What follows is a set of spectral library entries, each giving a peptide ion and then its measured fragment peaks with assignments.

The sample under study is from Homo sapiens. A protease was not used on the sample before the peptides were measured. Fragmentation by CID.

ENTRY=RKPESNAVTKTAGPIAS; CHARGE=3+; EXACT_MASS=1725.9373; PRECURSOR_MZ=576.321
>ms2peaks
#1 154.064;5.17
#2 171.996;5.47
#3 210.242;5.22
#4 229.866;5.64
#5 235.189;5.60
#6 255.654;5.44
#7 260.859;5.19
#8 262.561;5.30
#9 265.583;5.52
#10 273.997;6.88
#11 276.763;5.69
#12 286.421;6.71
#13 300.110;6.04
#14 326.343;6.28
#15 342.499;6.07
#16 377.242;6.35
#17 383.696;11.15 <b7-NH3 2+>
#18 392.213;6.91 <b7 2+>
#19 433.232;7.13 <b8-NH3 2+>
#20 434.602;10.55
#21 441.745;13.59 <b8 2+>
#22 449.999;6.13
#23 472.156;6.91
#24 479.971;12.63
#25 482.959;40.72
#26 483.295;41.92
#27 492.269;6.23 <b9 2+>
#28 503.301;5.95
#29 508.294;16.11 <y11 2+>
#30 517.337;18.13
#31 517.626;31.79
#32 521.962;7.54
#33 531.975;27.59
#34 532.311;31.59
#35 536.542;6.72
#36 541.306;100.00
#37 545.496;6.56
#38 558.367;21.69
#39 642.351;15.28 <b12 2+>
#40 650.206;7.15
#41 670.865;12.13 <b13 2+>
#42 683.952;6.92
#43 766.940;11.06 <b15-H2O 2+>
#44 775.938;59.23 <b15 2+>
#45 811.456;14.53 <b16 2+>
#46 845.472;12.29 <y9>
#47 855.353;10.97
#48 856.341;9.58
#49 913.006;6.85
#50 977.911;8.89
#51 1217.126;6.33
#52 1444.961;6.71
#53 1486.996;6.71
Confidence: confident

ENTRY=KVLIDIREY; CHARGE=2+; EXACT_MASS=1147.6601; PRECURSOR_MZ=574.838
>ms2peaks
#1 183.146;5.38
#2 189.409;6.98
#3 228.168;9.27 <b2>
#4 261.529;7.26
#5 265.156;6.82
#6 285.778;5.58
#7 341.251;7.71 <b3>
#8 439.553;6.74
#9 454.338;9.60 <b4>
#10 465.216;7.05
#11 483.174;6.43
#12 484.296;12.34 <b8 2+>
#13 538.743;7.46
#14 565.288;15.64
#15 565.793;33.37
#16 566.182;7.93
#17 566.331;27.95 <precursor-NH3 2+>
#18 566.825;8.66
#19 569.359;18.42 <b5>
#20 580.308;57.62 <y4>
#21 695.335;54.30 <y5>
#22 808.424;39.06 <y6>
#23 842.565;6.51
#24 921.505;100.00 <y7>
#25 1020.577;46.83 <y8>
#26 1118.138;7.68
Confidence: confident

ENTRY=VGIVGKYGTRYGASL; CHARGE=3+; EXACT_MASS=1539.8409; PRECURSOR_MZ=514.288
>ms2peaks
#1 219.131;7.65 <y2>
#2 225.157;7.20
#3 239.774;2.53
#4 270.182;12.82 <b3>
#5 291.002;2.68
#6 292.129;5.44 <int YGA>
#7 307.053;2.51
#8 325.063;63.38
#9 341.256;6.81 <a4>
#10 343.074;11.33
#11 369.248;9.52 <b4>
#12 375.658;3.30
#13 382.213;4.03
#14 388.189;2.51
#15 419.706;3.09
#16 420.196;5.67
#17 449.714;3.77
#18 454.724;4.22
#19 456.255;6.72
#20 457.223;5.78
#21 462.260;22.14 <y13 3+>
#22 462.593;23.88 <y13 3+ iso1>
#23 462.722;16.15
#24 464.582;3.78
#25 470.588;6.17
#26 471.725;23.33
#27 472.288;3.61
#28 491.250;3.80
#29 491.754;4.50
#30 492.252;6.79 <y5-H2O>
#31 496.246;4.46
#32 498.245;5.15
#33 498.949;4.71
#34 502.281;17.03
#35 504.754;7.09
#36 505.248;26.44
#37 505.808;11.24
#38 508.283;19.35 <precursor-H2O 3+>
#39 509.626;4.92
#40 518.718;2.61
#41 577.802;16.71 <y11-H2O 2+>
#42 586.807;65.33 <y11 2+>
#43 626.345;2.94 <b12 2+>
#44 627.334;15.39 <y12-H2O 2+>
#45 627.837;17.54 <y12-H2O 2+ iso1>
#46 636.341;81.05 <y12 2+>
#47 640.846;3.66
#48 650.651;3.02
#49 652.853;5.61 <b13-H2O 2+>
#50 661.866;42.60 <b13 2+>
#51 673.324;3.12
#52 683.874;4.18 <y13-H2O 2+>
#53 684.381;5.41 <y13-H2O 2+ iso1>
#54 692.885;35.06 <y13 2+>
#55 696.376;28.54 <b14-H2O 2+>
#56 705.381;100.00 <b14 2+>
#57 712.384;11.37 <y14-H2O 2+>
#58 721.394;63.87 <y14 2+>
#59 770.442;2.73
#60 878.388;2.76
#61 1035.715;2.97
#62 1183.779;2.94
#63 1251.734;3.49
#64 1273.074;4.14
Confidence: confident